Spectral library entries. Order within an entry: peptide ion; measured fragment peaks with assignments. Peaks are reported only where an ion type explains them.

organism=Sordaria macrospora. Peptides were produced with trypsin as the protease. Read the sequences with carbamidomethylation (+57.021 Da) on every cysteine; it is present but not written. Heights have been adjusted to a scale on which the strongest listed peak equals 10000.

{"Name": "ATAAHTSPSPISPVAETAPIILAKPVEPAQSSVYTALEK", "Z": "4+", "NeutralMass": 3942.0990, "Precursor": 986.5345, "peaks": {"1618.8450": [10000, "y15"],"1103.5470": [9919, "b12-H2O"],"1121.5571": [9616, "b12"],"1034.5247": [9136, "b11"],"2626.4399": [8612, "y25"],"1293.6691": [8434, "y12"],"1127.6543": [6049, "y21²⁺"],"824.3874": [5672, "b9"],"2325.3096": [5543, "b24"],"2555.3992": [4797, "y24"],"2426.3403": [4361, "y23"],"1317.6791": [3896, "b14"],"508.3492": [3826, "internal-PIILA"],"2044.1278": [3615, "y19"],"324.2278": [3440, "internal-PII"],"806.3763": [3144, "b9-H2O"],"997.5216": [3065, "y9"],"1817.9718": [3052, "y17"],"1671.8170": [3030, "b18-H2O"],"636.4430": [2930, "internal-PIILAK"],"724.3867": [2662, "y6"],"1600.7905": [2574, "b17-H2O"],"640.3046": [2515, "b7"],"1388.7263": [2478, "b15"],"1689.8551": [2422, "b18"],"437.3124": [2410, "internal-PIIL"],"1618.8182": [2371, "b17"],"1931.0391": [2245, "y18"],"903.4388": [2138, "b10-H2O"],"553.2736": [2020, "b6"],"1218.6121": [2007, "b13"],"2909.5449": [1992, "y28"],"1422.7126": [1974, "y13"],"397.2081": [1948, "internal-PVAE"],"1125.5835": [1633, "y10"],"921.4384": [1615, "b10"],"910.4899": [1605, "y8"],"298.1757": [1475, "internal-SPI"],"561.3170": [1412, "y5"],"395.2676": [1380, "internal-APII"],"622.2917": [1377, "b7-H2O"],"1006.5269": [1210, "a11"],"569.2905": [1189, "internal-PVAETA"],"1746.9379": [1172, "y16"],"1200.5936": [1131, "b13-H2O"],"1517.7659": [1101, "b16"],"873.9583": [1042, "y16²⁺"],"2609.3972": [1008, "y25-NH3"],"1213.6923": [930, "y23²⁺"],"355.1995": [928, "internal-SPVA"],"284.1598": [910, "internal-SPV"]}}
Assignment confidence: very strong, 99%

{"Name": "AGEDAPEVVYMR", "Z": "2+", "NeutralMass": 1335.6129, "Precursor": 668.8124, "peaks": {"893.4538": [10000, "y7"],"964.4888": [1638, "y8"],"1079.5182": [1117, "y9"],"201.1230": [1098, "internal-EV-CO"],"229.1180": [1064, "internal-EV"],"373.1328": [897, "b4"],"568.2900": [891, "y4"],"469.2242": [865, "y3"],"447.2297": [845, "y7²⁺"],"175.1189": [775, "y1"],"187.0712": [762, "internal-GE"],"796.3989": [723, "y6"],"102.0551": [701, "immonium E"],"302.0985": [690, "internal-GED"],"129.0657": [549, "b2"],"258.1081": [548, "b3"],"355.1243": [497, "b4-H2O"],"326.1686": [475, "internal-PEV"],"245.0761": [437, "internal-ED"],"416.1762": [360, "a5"],"136.0756": [344, "immonium Y"],"284.1225": [334, "internal-DAP"],"444.1722": [322, "b5"],"101.0692": [267, "a2"],"227.1022": [242, "internal-PE"],"425.2401": [221, "internal-PEVV"],"306.1591": [181, "y2"],"659.8120": [177, "prec-H2O²⁺"]}}
Assignment confidence: very strong, 99%

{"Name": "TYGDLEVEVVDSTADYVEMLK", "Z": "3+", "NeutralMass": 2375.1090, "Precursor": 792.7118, "peaks": {"237.1230": [10000, "a2"],"907.3999": [7085, "b8"],"897.4459": [5830, "y7"],"968.4727": [4302, "y8"],"782.4077": [3516, "y6"],"778.3587": [2834, "b7"],"1006.4686": [2476, "b9"],"1271.5803": [2407, "y11"],"201.1229": [1953, "internal-DL-CO"],"520.2764": [1910, "y4"],"889.3960": [1849, "b8-H2O"],"619.3489": [1826, "y5"],"679.2902": [1644, "b6"],"661.2734": [1587, "b6-H2O"],"1069.5225": [1410, "y9"],"229.1179": [1393, "internal-DL"],"260.1975": [1200, "y2"],"391.2365": [1092, "y3"],"342.2028": [896, "internal-LEV"]}}
Assignment confidence: very strong, 99%

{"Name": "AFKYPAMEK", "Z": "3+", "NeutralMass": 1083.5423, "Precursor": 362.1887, "peaks": {"129.1021": [10000, "y1-H2O"],"120.0807": [5498, "immonium F"],"575.2855": [4634, "y5"],"510.2702": [3904, "b4"],"84.0812": [3745, "immonium K-NH3"],"147.1128": [2632, "y1"],"407.1960": [2563, "y3"],"738.3473": [2499, "y6"],"191.1177": [2186, "a2"],"478.2327": [1781, "y4"],"258.1439": [1642, "y2-H2O"],"136.0756": [1517, "immonium Y"],"130.0861": [1345, "y1-NH3"],"429.1792": [1122, "internal-PAME"],"169.0971": [996, "internal-PA"],"276.1559": [965, "y2"],"492.2604": [903, "b4-H2O"],"439.2327": [844, "internal-FKY"],"104.0531": [738, "immonium M"],"300.1377": [483, "internal-PAM"],"347.2077": [458, "b3"],"261.0905": [425, "internal-ME"],"720.3356": [408, "y6-H2O"],"292.1678": [307, "internal-KY"],"233.0964": [287, "internal-ME-CO"],"264.1683": [256, "internal-KY-CO"],"288.1460": [216, "y5²⁺"],"203.0855": [209, "internal-AM"],"219.1113": [205, "b2"]}}
Assignment confidence: very strong, 99%

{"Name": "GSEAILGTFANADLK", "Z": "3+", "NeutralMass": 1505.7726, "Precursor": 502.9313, "peaks": {"120.0807": [10000, "immonium F"],"631.3414": [9961, "y6"],"560.3038": [5371, "y5"],"260.1967": [4995, "y2"],"778.4091": [4929, "y7"],"918.4683": [3101, "y9-H2O"],"157.1335": [2759, "internal-AI-CO"],"1031.5471": [2678, "y10-H2O"],"936.4785": [2615, "y9"],"345.1399": [2563, "b4"],"145.0609": [2512, "b2"],"201.0869": [2296, "internal-EA"],"256.0929": [2073, "b3-H2O"],"117.0659": [2054, "a2"],"147.1125": [1855, "y1"],"185.1284": [1853, "internal-AI"],"446.2587": [1764, "y4"],"186.0872": [1621, "internal-AN"],"440.2143": [1531, "b5-H2O"],"127.0501": [1495, "b2-H2O"],"129.1022": [1329, "y1-H2O"],"375.2231": [1226, "y3"],"327.1295": [1176, "b4-H2O"],"314.1704": [1161, "internal-EAI"],"458.2245": [1129, "b5"],"459.7372": [1114, "y9-H2O²⁺"],"372.1504": [1072, "internal-ANAD"],"301.1140": [992, "internal-NAD"],"1049.5626": [984, "y10"],"274.1031": [917, "b3"],"543.2786": [875, "y5-NH3"],"199.1799": [872, "internal-IL-CO"],"711.3638": [845, "b8-H2O"],"191.1173": [812, "internal-FA-CO"],"879.4483": [772, "y8"],"919.4595": [726, "y9-NH3"],"516.2782": [640, "y10-H2O²⁺"],"217.0822": [612, "internal-SE"],"430.2283": [591, "a5"],"242.1858": [535, "y2-H2O"],"189.0868": [529, "internal-SE-CO"],"219.1125": [511, "internal-FA"],"227.1751": [497, "internal-IL"],"199.0707": [460, "internal-SE-H2O"],"183.0763": [460, "internal-EA-H2O"],"298.2127": [438, "internal-AIL"],"389.7067": [386, "y7²⁺"],"173.0917": [385, "internal-EA-CO"]}}
Assignment confidence: very strong, 99%